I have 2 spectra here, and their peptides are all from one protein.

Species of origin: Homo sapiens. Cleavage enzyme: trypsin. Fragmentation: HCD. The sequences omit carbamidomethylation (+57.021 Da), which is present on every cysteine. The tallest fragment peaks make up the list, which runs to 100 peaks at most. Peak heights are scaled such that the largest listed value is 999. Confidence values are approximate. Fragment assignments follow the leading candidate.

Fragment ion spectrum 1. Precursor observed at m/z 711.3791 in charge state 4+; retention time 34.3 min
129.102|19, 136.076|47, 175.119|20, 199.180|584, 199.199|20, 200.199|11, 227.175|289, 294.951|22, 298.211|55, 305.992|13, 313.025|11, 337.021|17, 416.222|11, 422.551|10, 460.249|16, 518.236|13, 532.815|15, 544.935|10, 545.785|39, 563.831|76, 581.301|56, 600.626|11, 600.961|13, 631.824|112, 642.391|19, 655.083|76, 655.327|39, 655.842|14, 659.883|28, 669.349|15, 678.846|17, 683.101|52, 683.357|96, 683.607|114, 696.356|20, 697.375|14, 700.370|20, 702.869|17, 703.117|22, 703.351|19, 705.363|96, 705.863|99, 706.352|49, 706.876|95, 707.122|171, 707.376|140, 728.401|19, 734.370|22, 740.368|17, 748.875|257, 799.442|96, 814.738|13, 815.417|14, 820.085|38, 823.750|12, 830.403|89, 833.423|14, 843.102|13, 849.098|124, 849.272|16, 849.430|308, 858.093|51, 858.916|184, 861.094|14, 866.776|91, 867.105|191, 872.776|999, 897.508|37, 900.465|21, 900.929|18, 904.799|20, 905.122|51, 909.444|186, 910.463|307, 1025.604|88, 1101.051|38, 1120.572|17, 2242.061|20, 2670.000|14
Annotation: 175.12 is y1 +R; 545.79 is y10^2; 581.30 is y11^2 +A; 631.82 is y12^2 +T; 705.36 is y13^2 +F; 748.88 is y14^2 +S; 830.40 is y15^2 +Y; 858.92 is y16^2 +G; 909.44 is y17^2 +T; 1101.05 is y21^2; 734.37 is y21^3; 820.09 is y23^3 +TR; 849.10 is y24^3 +S; 872.78 is y25^3 +A; 910.46 is y26^3 +L; 683.10 is y26^4; 227.18 is b2 +LL; 298.21 is b3 +A; 642.39 is b6 +STR; 897.51 is b9 +PAS; 1025.60 is b10 +K; 563.83 is b11^2 +T; 683.36 is y6-NH3; 696.36 is y13-H2O^2; 740.37 is y14-NH3^2; 900.93 is y17-NH3^2; 199.18 is a2; 706.88 is parent-H2O^4; 707.12 is parent-NH3^4; 416.22 is int(ASTR); 136.08 is Imm-Y; 705.86 is y13^2 M+1; 707.38 is parent-NH3^4 M+1; 849.43 is y24^3 M+1
Candidate sequences:
1) LLASTRPASKTGYSFTATSTTSQGPRR (confidence 0.99)

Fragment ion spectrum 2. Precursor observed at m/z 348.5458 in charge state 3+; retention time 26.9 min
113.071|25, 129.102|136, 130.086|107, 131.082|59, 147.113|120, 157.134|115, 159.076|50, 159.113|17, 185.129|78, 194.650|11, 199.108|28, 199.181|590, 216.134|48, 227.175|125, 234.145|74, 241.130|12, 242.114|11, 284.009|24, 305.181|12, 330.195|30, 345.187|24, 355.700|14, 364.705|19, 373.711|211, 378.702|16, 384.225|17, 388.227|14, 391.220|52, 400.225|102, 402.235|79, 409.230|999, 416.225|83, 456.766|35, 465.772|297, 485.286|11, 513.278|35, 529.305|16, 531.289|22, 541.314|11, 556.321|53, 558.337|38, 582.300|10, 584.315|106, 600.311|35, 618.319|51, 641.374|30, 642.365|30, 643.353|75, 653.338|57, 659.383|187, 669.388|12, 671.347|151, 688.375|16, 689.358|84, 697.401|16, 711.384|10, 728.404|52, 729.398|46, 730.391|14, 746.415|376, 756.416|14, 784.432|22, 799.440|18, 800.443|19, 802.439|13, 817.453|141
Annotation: 147.11 is y1 +K; 234.15 is y2 +S; 305.18 is y3 +A; 402.24 is y4 +P; 558.34 is y5 +R; 659.38 is y6 +T; 330.20 is y6^2; 746.42 is y7 +S; 373.71 is y7^2; 817.45 is y8 +A; 409.23 is y8^2; 465.77 is y9^2 +L; 227.18 is b2 +LL; 129.10 is y1-H2O; 130.09 is y1-NH3; 216.13 is y2-H2O; 384.23 is y4-H2O; 541.31 is y5-NH3; 641.37 is y6-H2O; 728.40 is y7-H2O; 364.71 is y7-H2O^2; 799.44 is y8-H2O; 400.23 is y8-H2O^2; 456.77 is y9-H2O^2; 199.18 is a2; 131.08 is int(AS-CO); 157.13 is int(LA-CO); 159.08 is int(AS); 185.13 is int(LA); 345.19 is int(STR); 416.23 is int(ASTR)
Candidate sequences:
1) LLASTRPASK (confidence 0.99)

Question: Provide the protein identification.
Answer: Trem-like transcript 2 protein (TREML2, Q5T2D2).

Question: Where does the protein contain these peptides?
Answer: LLASTRPASK (178-187), LLASTRPASKTGYSFTATSTTSQGPRR (178-204).

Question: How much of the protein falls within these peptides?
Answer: Coverage 8% (27/321 residues).